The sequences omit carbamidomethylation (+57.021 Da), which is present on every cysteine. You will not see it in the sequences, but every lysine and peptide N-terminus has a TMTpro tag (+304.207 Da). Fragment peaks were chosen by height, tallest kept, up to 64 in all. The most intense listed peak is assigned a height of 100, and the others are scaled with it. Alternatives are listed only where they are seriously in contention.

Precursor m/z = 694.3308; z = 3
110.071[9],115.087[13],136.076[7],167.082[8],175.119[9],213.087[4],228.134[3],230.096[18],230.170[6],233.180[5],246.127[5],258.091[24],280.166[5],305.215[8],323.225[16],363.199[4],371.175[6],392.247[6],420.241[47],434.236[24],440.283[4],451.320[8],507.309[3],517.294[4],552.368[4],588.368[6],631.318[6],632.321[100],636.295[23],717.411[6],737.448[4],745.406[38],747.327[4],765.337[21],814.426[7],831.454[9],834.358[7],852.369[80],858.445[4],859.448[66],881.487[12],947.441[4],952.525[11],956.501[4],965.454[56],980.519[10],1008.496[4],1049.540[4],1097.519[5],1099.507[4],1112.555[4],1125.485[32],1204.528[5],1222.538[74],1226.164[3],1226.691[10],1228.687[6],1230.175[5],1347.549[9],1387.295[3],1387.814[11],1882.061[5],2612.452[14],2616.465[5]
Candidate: DPDINPCLSESDASTR, probability 0.99
Mods: only the fixed ones | Calculated monoisotopic mass: 2079.9704 Da | Bond coverage: 13 of 15 | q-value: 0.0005 | Neutral mass: 2079.971 Da | Order not shown by the fragments: S11-D12, S14-T15
Annotated peaks: 175.119 = y1 | 213.087 = int(PD) | 228.134 = int(IN) | 230.096 = int(PC-CO) | 258.091 = int(PC) | 305.215 = whole tag | 363.199 = y3 | 371.175 = int(PCL) | 392.247 = a1 | 420.241 = b1 | 434.236 = y4 | 517.294 = b2 | 632.321 = b3 | 636.295 = y6 | 717.411 = a4 | 745.406 = b4 | 747.327 = y7-H2O | 765.337 = y7 | 831.454 = a5 | 834.358 = y8-H2O | 852.369 = y8 | 859.448 = b5 | 947.441 = y9-H2O | 956.501 = b6 | 965.454 = y9 | 1099.507 = b7-NH3 | 1125.485 = y10 | 1204.528 = y11-H2O | 1222.538 = y11

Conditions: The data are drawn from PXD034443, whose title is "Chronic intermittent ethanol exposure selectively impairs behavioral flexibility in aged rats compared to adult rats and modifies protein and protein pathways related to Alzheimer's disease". Sample organism: Rattus norvegicus. Experimental condition: material: hippocampus; time: aged (70 weeks old at start); tmt mix: ethanol gavage and water gavage rats; fraction: 5. The enzyme used for digestion was trypsin. What were the spectra measured on? Q Exactive HF.